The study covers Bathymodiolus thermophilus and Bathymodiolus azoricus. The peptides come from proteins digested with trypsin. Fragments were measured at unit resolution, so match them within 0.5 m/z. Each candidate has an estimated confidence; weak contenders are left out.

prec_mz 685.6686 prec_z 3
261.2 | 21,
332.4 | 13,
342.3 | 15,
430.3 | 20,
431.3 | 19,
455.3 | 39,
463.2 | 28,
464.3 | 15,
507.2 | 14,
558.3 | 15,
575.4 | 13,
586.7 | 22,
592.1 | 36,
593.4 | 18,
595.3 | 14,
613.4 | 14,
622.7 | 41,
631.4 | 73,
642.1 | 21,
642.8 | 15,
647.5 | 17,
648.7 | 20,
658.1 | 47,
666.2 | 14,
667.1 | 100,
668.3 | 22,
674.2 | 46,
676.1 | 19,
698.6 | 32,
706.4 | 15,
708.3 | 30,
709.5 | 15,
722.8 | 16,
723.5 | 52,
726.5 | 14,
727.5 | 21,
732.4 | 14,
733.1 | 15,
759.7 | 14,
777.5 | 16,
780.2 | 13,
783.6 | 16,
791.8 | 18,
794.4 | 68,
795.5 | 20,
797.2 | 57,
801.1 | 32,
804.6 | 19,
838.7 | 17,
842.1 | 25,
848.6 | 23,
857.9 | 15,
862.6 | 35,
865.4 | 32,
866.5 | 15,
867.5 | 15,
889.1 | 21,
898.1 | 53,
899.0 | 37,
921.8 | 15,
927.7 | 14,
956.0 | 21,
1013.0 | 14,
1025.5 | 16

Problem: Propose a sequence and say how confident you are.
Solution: VNQIGTLSETFAAMEMANK - firm, 99%

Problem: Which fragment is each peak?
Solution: y2 261.2, y3 332.4, b3 342.3, b4 455.3, y4 463.2, y5 592.1, b12++ 631.4, b13-H2O++ 658.1, b13++ 667.1, y6 or b14-H2O++ 723.5, b7 726.5, b14++ 732.4, y7 794.4, b15++ 797.2, y15++ 801.1, b16++ 862.6, y8 865.4, y8 isotope 866.5, b17-H2O++ 889.1, b17++ 898.1

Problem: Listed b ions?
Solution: b3, b4, b7, b12, b13, b14, b15, b16 and b17.

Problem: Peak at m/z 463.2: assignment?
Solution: What appears at m/z 463.2 is y4, namely the last 4 residues (MANK), charge 1+.

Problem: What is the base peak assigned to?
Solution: m/z 667.1 is due to b13++, that is, the first 13 residues (VNQIGTLSETFAA), charge 2+.

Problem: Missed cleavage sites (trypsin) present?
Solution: None.